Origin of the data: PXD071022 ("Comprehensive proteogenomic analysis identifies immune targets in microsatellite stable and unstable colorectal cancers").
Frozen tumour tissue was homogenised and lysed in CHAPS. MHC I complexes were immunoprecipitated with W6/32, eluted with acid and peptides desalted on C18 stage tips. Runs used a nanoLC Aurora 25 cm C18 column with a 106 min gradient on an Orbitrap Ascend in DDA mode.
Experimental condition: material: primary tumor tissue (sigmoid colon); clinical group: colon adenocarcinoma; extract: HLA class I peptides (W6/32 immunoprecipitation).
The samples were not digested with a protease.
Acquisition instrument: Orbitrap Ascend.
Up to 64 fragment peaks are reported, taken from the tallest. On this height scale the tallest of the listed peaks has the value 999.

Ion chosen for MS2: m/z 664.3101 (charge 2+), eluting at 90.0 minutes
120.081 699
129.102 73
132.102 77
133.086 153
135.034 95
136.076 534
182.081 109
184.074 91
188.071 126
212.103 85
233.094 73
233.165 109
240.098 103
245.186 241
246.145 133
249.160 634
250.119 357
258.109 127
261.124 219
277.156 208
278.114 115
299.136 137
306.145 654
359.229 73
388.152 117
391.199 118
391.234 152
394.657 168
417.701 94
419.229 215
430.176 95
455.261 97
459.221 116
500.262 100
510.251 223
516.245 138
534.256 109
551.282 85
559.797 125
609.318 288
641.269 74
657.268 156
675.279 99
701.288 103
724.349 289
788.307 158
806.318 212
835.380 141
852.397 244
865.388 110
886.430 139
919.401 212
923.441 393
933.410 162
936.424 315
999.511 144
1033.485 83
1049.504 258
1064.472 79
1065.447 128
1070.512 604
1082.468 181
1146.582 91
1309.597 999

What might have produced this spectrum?
QEFAQDVGRMF
How sure: 99%

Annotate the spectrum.
120.081 [imm. F]; 240.098 [b2-H2O]; 258.109 [b2]; 388.152 [b3-NH3]; 417.701 [y7-H2O++]; 510.251 [y4]; 516.245 [b9++]; 609.318 [y5]; 701.288 [b6-H2O]; 724.349 [y6]; 835.380 [y7-NH3]; 852.397 [y7]; 923.441 [y8]; 1070.512 [y9]